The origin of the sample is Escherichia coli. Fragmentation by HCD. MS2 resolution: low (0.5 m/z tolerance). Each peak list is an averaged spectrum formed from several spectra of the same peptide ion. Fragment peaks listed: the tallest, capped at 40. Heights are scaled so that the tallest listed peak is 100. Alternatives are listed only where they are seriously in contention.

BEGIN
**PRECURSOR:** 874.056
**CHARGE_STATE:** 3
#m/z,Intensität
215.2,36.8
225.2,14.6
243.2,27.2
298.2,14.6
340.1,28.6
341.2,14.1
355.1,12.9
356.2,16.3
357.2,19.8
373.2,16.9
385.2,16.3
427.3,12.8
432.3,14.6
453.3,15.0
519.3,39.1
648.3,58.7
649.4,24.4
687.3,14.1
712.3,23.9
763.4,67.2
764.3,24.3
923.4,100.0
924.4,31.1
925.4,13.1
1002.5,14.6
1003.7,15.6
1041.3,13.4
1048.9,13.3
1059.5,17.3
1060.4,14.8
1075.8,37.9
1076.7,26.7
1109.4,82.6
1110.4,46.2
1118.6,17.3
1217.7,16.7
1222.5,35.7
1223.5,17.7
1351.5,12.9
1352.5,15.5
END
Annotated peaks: a2+ = 215.2, b2-H2O+ = 225.2, b2+ = 243.2, b3+ = 356.2, y3+ = 432.3, y4+ = 519.3, y5+ = 648.3, y5+ 13C = 649.4, b6+ = 687.3, y6+ = 763.4, y6+ 13C = 764.3, y7+ = 923.4, y7+ 13C = 924.4, b10+ = 1059.5, y8+ = 1109.4, y8+ 13C = 1110.4, y9+ = 1222.5, y9+ 13C = 1223.5, y10+ = 1351.5
Shortlist:
1. EILSDEPGMSPLEIWC(+57.02)N(+0.98)ESQER, 0.99
PTMs: carbamidomethylation on C16 and deamidation on N17
Theoretical neutral mass: 2619.1469 Da
Bonds covered: 12 of 21
Taxon: Escherichia coli
Stretches of unproven order: E1-I2, S4-E6, P7-S10, P11-L12, Q20-R22